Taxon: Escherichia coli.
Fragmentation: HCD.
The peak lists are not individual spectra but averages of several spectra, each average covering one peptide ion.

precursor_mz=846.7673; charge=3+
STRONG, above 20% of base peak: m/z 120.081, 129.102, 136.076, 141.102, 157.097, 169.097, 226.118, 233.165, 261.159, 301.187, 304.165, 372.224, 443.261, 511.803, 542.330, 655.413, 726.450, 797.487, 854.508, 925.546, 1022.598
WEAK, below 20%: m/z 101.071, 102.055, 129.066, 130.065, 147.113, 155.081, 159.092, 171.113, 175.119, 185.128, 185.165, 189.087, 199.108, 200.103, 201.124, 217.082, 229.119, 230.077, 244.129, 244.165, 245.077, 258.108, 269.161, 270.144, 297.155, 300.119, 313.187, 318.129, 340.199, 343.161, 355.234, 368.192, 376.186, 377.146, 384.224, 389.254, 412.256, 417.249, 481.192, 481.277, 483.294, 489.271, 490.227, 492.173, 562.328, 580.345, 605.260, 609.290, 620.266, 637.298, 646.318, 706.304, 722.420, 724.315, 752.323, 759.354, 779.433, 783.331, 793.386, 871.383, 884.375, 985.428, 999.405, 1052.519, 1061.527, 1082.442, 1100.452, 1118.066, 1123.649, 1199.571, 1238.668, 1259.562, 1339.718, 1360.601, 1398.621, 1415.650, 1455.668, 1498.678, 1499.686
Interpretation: [Carbamyl]-LFIDNFDKYTDTPAGAALVAAGPK - 99%
PTMs: carbamylation on the N-terminus | Chemical formula: C116H176N28O36 | Calculated mass: 2537.2802 Da | Bond coverage: 20 of 23 | Organism: Escherichia coli | Order not fixed by the main ion series: D4-N5, D7-Y9
Fragment ions:
147.11,y1
244.17,y2
301.19,y3
372.22,y4
443.26,y5
542.33,y6
655.41,y7
726.45,y8
797.49,y9
854.51,y10
925.55,y11
1022.60,y12
511.80,y12++
1123.65,y13
562.33,y13++
1238.67,y14
1339.72,y15
1061.53,y21++
1118.07,y22++
157.10,b1
304.17,b2
417.25,b3
646.32,b5
793.39,b6
1199.57,b9
1415.65,b11
1052.52,y21-H2O++
1398.62,b11-NH3
1498.68,b12-H2O
129.10,a1
389.25,a3
101.07,internal AG-CO
129.07,internal AG
141.10,internal PA-CO
155.08,internal GP
169.10,internal PA
171.11,internal VA
185.13,internal AL
189.09,internal TD-CO
199.11,internal TP
200.10,internal AGA
201.12,internal ID-CO
217.08,internal TD
226.12,internal PAG
229.12,internal ID
230.08,internal DN
233.17,internal FI-CO
244.13,internal DK
261.16,internal FI
270.14,internal TPA
297.16,internal PAGA
300.12,internal TDT-H2O
313.19,internal GAAL
318.13,internal TDT
343.16,internal IDN
355.23,internal AALV
368.19,internal PAGAA
376.19,internal FID
377.15,internal DNF
481.19,internal YTDT
481.28,internal PAGAAL
490.23,internal FIDN
492.17,internal DNFD
120.08,imm F
136.08,imm Y
1499.69,b12-H2O M+1